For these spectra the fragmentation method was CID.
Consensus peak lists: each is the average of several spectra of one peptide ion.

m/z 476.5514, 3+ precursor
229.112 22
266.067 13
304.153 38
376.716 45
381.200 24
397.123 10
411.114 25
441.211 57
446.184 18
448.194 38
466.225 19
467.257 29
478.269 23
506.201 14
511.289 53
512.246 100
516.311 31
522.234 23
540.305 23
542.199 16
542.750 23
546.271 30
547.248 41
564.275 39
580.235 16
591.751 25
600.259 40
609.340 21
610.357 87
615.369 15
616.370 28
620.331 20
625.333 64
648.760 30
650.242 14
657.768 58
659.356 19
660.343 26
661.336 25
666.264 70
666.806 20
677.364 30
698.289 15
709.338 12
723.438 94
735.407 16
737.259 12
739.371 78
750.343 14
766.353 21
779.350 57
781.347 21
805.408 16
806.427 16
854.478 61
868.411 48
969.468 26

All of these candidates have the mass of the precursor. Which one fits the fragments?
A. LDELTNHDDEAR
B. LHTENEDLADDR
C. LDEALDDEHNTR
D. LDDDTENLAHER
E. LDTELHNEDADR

LDDDTENLAHER, listed as D. The b and y ions that match come to 4 for A, 2 for B, 3 for C, 11 for D and 5 for E.

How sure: very high
Assigned peaks:
y2 +ER: 304.153
y3 +H: 441.211
y4 +A: 512.246
y5 +L: 625.333
y6 +N: 739.371
y7 +E: 868.411
y8 +T: 969.468
y9^2 +D: 542.750
y10^2 +D: 600.259
y11^2 +D: 657.768
b2 +LD: 229.112
y10-NH3^2: 591.751
y11-H2O^2: 648.760
b5-H2O: 542.199